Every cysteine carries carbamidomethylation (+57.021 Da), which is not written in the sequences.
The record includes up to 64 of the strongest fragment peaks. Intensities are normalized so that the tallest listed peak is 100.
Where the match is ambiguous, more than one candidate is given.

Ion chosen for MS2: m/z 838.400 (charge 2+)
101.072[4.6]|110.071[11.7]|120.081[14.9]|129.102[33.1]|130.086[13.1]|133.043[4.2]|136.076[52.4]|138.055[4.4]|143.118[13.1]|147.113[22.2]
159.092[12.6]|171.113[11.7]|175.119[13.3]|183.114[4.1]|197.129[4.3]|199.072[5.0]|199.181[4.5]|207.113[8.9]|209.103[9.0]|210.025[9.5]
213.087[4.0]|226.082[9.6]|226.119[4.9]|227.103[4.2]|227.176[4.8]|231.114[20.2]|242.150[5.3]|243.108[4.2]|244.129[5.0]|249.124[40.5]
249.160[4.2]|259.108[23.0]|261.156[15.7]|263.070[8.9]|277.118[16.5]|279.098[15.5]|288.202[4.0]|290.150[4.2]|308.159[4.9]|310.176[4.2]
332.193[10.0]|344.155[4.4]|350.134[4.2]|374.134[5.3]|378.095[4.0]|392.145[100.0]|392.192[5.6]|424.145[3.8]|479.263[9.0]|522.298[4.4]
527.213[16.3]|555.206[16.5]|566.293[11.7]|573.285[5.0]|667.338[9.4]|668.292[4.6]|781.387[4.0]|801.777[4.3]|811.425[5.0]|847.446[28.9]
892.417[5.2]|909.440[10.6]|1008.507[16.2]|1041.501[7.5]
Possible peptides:
* [Acetyl]-AYDYLVQNTSFANK (0.99)
Modifications: acetylation on the N-terminus
Monoisotopic mass: 1674.7890 Da
Share of listed intensity explained: 64%
Species: Homo sapiens
Precursor neutral mass: 1674.785 Da
Peak assignments:
101.072	imm(Q)
120.081	imm(F)
129.102	y1-H2O
130.086	y1-NH3
136.076	imm(Y)
147.113	y1
243.108	int(QN)
244.129	y2-NH3
249.124	a2
259.108	b2-H2O
261.156	y2
277.118	b2
279.098	int(YD)
332.193	y3
344.155	int(QNT)
374.134	b3-H2O
392.145	b3
479.263	y4
527.213	a4
555.206	b4
566.293	y5
667.338	y6
668.292	b5
781.387	y7
892.417	y8-NH3
909.440	y8
1008.507	y9

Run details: The specimen is from Homo sapiens. Sample details: material: ejaculated spermatozoa. Digested with trypsin. The technique used to fragment the peptides was HCD.